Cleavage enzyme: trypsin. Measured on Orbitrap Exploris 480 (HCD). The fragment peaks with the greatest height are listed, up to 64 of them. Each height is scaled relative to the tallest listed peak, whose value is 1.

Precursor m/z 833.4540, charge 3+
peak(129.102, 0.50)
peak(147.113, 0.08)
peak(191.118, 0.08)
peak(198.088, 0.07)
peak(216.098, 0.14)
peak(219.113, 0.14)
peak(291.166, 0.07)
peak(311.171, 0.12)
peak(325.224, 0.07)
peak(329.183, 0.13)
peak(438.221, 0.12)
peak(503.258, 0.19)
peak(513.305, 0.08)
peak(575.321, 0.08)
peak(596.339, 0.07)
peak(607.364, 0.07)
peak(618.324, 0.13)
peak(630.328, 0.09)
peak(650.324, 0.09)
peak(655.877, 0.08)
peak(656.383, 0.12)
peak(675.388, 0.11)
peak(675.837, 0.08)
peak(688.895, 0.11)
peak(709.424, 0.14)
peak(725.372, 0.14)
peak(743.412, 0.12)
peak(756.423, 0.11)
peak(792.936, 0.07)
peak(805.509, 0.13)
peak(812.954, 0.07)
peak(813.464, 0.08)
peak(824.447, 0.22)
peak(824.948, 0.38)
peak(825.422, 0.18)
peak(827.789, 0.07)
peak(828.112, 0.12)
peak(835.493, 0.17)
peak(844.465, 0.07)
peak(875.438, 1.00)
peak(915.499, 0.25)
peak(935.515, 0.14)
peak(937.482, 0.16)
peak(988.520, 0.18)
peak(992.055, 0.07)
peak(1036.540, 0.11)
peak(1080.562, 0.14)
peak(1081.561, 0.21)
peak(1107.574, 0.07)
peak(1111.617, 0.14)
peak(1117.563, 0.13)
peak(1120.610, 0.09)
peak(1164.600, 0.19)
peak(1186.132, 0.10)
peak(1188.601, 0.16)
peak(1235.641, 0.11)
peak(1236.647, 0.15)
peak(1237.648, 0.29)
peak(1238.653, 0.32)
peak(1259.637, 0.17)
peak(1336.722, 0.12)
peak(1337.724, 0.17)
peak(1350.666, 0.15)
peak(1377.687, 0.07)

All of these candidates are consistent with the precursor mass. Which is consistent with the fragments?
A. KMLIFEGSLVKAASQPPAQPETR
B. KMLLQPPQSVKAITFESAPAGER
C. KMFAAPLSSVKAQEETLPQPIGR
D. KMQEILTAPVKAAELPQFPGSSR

D fits best. Matching b and y ions: 1 for A, 0 for B, 0 for C and 14 for D.

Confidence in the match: almost certain, 99%
Fragment ions: 325.224 internal PVK, 438.221 y8++, 503.258 y5, 596.339 internal PVKAAE, 630.328 b5, 650.324 y6, 655.877 b12++, 656.383 b12++ isotope, 743.412 b6, 844.465 b7, 875.438 y8, 915.499 b8, 988.520 y9, 1111.617 b10, 1117.563 y10, 1188.601 y11, 1259.637 y12